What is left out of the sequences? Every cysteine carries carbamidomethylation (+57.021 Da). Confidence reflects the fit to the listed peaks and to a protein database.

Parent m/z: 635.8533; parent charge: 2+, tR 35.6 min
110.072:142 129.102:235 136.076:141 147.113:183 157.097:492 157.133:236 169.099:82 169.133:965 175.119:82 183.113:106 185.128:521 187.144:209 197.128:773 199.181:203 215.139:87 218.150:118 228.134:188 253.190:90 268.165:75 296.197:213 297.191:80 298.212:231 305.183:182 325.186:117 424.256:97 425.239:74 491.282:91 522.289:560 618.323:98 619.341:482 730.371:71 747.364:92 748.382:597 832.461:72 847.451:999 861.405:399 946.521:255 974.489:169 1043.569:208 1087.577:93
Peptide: VGAPVVEGASVSAK (high)
Calculated monoisotopic mass: 1269.6929 Da | Error: -0.6 ppm | Explained intensity: 71% | Cleavages seen: 10 of 13 | Measured neutral mass: 1269.692 Da | Stretches of unproven order: V1-G2, G8-A9, S10-V11
What each peak is: {"129.10": "a2", "147.11": "y1", "157.10": "b2", "169.10": "int. AP", "169.13": "int. PV-28", "197.13": "int. PV", "218.15": "y2", "228.13": "b3", "268.17": "int. APV", "296.20": "int. PVV", "297.19": "a4", "305.18": "y3", "325.19": "b4", "424.26": "b5", "425.24": "int. PVVE", "491.28": "y5", "522.29": "y11^2", "619.34": "y7", "730.37": "y8-18", "748.38": "y8", "847.45": "y9", "946.52": "y10", "1043.57": "y11"}

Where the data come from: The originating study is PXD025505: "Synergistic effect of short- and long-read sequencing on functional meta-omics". Recorded for this sample: organism: human gut metagenome; material: feces; clinical group: healthy; extract: protein fraction from sequential DNA/RNA/protein extraction, in-gel tryptic digest. Digestion enzyme: trypsin. Recorded on Q Exactive HF.